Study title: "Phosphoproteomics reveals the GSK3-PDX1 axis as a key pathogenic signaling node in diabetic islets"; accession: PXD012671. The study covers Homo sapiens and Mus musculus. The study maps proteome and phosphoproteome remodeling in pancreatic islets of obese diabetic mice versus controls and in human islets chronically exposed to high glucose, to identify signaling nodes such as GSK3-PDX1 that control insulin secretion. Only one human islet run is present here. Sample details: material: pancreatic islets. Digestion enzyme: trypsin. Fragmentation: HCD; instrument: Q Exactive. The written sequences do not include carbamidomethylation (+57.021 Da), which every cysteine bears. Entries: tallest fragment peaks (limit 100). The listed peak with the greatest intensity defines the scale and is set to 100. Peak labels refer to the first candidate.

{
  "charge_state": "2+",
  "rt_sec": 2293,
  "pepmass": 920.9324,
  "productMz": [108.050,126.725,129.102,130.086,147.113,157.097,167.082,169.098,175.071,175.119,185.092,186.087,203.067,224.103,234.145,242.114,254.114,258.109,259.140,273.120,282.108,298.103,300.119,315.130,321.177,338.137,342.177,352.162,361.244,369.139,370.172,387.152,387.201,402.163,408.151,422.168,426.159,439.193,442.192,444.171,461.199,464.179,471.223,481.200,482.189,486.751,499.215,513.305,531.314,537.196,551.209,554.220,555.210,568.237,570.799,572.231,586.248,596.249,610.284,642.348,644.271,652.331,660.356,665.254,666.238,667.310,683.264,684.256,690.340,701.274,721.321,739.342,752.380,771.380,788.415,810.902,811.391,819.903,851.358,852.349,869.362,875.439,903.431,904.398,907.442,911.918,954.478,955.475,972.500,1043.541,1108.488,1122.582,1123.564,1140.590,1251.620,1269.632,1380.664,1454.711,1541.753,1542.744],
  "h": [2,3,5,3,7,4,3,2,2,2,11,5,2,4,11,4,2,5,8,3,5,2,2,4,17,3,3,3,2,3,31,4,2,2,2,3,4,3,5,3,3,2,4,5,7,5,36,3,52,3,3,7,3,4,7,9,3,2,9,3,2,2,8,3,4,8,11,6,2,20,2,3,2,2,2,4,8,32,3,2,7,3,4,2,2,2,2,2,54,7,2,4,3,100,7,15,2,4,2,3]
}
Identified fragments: 147.113 is y1 | 234.145 is y2 | 321.177 is y3 | 531.314 is y5 | 660.356 is y6 | 788.415 is y7 | 875.439 is y8 | 972.500 is y9 | 486.751 is y9++ | 1043.541 is y10 | 1140.590 is y11 | 570.799 is y11++ | 1269.632 is y12 | 1454.711 is y14 | 1541.753 is y15 | 771.380 is y15++ | 819.903 is y16++ | 203.067 is b2 | 300.119 is b3 | 387.152 is b4 | 444.171 is b5 | 572.231 is b6 | 701.274 is b7 | 869.362 is b9 | 129.102 is y1-H2O | 130.086 is y1-NH3 | 513.305 is y5-H2O | 642.348 is y6-H2O | 955.475 is y9-NH3 | 1122.582 is y11-H2O | 1123.564 is y11-NH3 | 1251.620 is y12-H2O | 1380.664 is y13-NH3 | 690.340 is y13-H2O++ | 810.902 is y16-H2O++ | 811.391 is y16-NH3++ | 282.108 is b3-H2O | 369.139 is b4-H2O | 426.159 is b5-H2O | 554.220 is b6-H2O | 555.210 is b6-NH3 | 683.264 is b7-H2O | 851.358 is b9-H2O | 175.071 is a2 | 911.918 is prec-H2O++ | 157.097 is internal SP-CO | 167.082 is internal SP-H2O | 169.098 is internal PA | 185.092 is internal SP | 186.087 is internal GQ | 224.103 is internal PSG-H2O | 242.114 is internal PSG | 258.109 is internal QE | 273.120 is internal SGQ | 315.130 is internal GQE | 370.172 is internal PSGQ | 402.163 is internal SGQE | 442.192 is internal PSQE | 499.215 is internal PSGQE | 610.284 is internal PAPSQE | 652.331 is internal PSQEPL | 1542.744 is y15 13C
Call: DSPSGQEPAPSQEPLSSK (0.99)
Molecular formula: C76H121N21O32
Calculated monoisotopic mass: 1839.8487 Da
Mass error: +0.9 ppm
Bonds covered: 15 of 17
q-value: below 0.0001
Protein: Regulator of G-protein signaling 3 (RGS3, P49796)
Organism: Homo sapiens
Precursor neutral mass: 1839.850 Da
Order not shown by the fragments: D1-S2, P14-L15